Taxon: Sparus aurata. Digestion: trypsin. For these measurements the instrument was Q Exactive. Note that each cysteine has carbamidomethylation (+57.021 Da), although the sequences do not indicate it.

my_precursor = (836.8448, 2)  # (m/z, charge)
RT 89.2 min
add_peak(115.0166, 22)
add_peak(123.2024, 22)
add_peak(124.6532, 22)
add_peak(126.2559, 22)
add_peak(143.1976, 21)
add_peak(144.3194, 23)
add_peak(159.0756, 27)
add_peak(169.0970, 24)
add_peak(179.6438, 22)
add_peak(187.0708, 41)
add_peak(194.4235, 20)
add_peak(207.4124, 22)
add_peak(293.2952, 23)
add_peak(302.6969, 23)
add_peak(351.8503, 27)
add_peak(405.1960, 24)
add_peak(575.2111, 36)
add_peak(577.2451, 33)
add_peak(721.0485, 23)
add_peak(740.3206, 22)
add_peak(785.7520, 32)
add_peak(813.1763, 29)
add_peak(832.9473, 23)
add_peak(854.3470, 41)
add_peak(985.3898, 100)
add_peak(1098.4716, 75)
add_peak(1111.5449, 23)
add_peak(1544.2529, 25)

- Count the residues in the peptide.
  Length: 14 residues.

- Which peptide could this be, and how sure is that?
  DADCLLMNYGDEEK, probability 0.99

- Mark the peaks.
  159.0756 is a(2), 187.0708 is b(2), 405.1960 is y(3), 575.2111 is b(5), 577.2451 is y(5), 854.3470 is y(7), 985.3898 is y(8), 1098.4716 is y(9)

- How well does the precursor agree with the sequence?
  Against the calculated m/z of 836.8451, the error is -0.4 ppm.

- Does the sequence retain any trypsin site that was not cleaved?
  No missed cleavages.

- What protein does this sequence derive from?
  C-type lectin domain-containing protein (LOC115589121, A0A671TQJ0), residues 171 to 184; number of other genes with the same peptide: 1.

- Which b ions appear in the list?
  b2 and b5.